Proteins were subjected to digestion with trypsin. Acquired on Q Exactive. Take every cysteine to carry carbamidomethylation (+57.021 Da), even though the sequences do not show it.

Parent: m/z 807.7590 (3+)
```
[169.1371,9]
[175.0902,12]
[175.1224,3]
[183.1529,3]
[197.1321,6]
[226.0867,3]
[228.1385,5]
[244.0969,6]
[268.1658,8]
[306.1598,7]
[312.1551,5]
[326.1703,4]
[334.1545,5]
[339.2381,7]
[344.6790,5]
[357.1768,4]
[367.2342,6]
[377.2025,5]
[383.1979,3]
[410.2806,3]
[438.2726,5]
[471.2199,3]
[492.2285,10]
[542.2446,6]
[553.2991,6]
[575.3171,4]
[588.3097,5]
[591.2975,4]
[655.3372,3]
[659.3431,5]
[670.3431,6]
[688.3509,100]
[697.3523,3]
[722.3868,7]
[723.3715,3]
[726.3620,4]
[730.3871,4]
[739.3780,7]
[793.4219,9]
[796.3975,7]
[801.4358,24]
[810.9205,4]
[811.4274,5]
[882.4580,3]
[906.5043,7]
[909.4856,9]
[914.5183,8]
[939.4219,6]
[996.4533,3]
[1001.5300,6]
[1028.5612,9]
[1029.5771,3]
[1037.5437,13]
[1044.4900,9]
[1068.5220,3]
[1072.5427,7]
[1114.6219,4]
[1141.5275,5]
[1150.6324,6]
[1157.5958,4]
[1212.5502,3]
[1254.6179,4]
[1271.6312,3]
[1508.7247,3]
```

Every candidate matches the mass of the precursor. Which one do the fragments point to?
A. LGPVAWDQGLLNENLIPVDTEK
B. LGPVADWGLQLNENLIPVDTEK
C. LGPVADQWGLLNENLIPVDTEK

Answer: B
The counts of b and y ions that match are 16 for A, 18 for B and 16 for C.

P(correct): 0.99
Peak assignments: 268.1658 = b3; 312.1551 = internal PVD; 339.2381 = a4; 344.6790 = y6^2; 357.1768 = internal LNE; 367.2342 = b4; 377.2025 = y3; 438.2726 = b5; 471.2199 = internal LNEN; 492.2285 = y4; 542.2446 = internal PVDTE; 553.2991 = b6; 591.2975 = y5; 670.3431 = y6-18; 688.3509 = y6; 739.3780 = b7; 796.3975 = b8; 801.4358 = y7; 909.4856 = b9; 914.5183 = y8; 1028.5612 = y9; 1037.5437 = b10; 1150.6324 = b11; 1157.5958 = y10; 1254.6179 = y11-17